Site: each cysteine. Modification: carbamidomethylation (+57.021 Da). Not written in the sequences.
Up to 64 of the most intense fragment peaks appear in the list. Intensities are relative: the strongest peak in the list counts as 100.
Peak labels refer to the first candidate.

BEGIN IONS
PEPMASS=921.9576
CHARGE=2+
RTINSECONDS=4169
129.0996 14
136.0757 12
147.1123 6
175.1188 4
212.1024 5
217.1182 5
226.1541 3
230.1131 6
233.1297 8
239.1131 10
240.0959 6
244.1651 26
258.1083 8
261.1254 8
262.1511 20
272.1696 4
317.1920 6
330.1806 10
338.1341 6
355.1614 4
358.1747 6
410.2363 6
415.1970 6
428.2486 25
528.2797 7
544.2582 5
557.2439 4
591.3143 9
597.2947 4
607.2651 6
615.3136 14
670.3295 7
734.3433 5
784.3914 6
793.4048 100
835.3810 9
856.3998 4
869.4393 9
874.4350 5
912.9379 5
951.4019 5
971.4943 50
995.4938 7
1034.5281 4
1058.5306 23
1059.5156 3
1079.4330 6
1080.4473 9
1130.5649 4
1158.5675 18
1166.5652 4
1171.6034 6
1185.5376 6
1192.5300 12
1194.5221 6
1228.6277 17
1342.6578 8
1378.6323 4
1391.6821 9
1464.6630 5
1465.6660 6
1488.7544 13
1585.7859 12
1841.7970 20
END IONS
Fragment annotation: {"147.11": "y1 +K", "244.17": "y2 +P", "428.25": "y4 +PS", "591.31": "y5 +Y", "874.44": "y7 +PW", "971.49": "y8 +P", "1058.53": "y9 +S", "1171.60": "y10 +L", "1228.63": "y11 +G", "1391.68": "y12 +Y", "1488.75": "y13 +P", "1585.79": "y14 +P", "793.40": "y14^2", "258.11": "b2 +QE", "355.16": "b3 +P", "226.15": "y2-H2O", "410.24": "y4-H2O", "784.39": "y14-H2O^2", "240.10": "b2-H2O", "338.13": "b3-NH3", "230.11": "a2", "912.94": "precursor-H2O^2", "358.17": "PPY internal", "415.20": "PPYG internal", "528.28": "PPYGL internal", "615.31": "PPYGLS internal", "136.08": "imm. Y"}
Proposed peptide: QEPPYGLSPPWYPSPK
Confidence in the match: 99%
Modified residues: none
Molecular formula: C89H123N19O24
Monoisotopic mass: 1841.8988 Da
Explained intensity: 59%
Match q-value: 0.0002
Taxon: Sordaria macrospora
Observed mass: 1841.901 Da
Cleavage: one end was not made by the enzyme
Order not shown by the fragments: Q1-E2, P10-W11, P13-S14

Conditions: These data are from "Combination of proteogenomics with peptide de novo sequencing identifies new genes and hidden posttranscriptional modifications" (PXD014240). organism=Sordaria macrospora. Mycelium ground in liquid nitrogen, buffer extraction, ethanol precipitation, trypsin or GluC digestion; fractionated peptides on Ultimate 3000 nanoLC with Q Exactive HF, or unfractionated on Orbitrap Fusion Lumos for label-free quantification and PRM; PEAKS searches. Experimental condition: strain: R19027 (wild type); genotype: wild type; genome: PRJNA391581; material: mycelium; time: 7 days; medium: BMM liquid medium; method: trypsin digestion, pH 8. Cleaved with trypsin.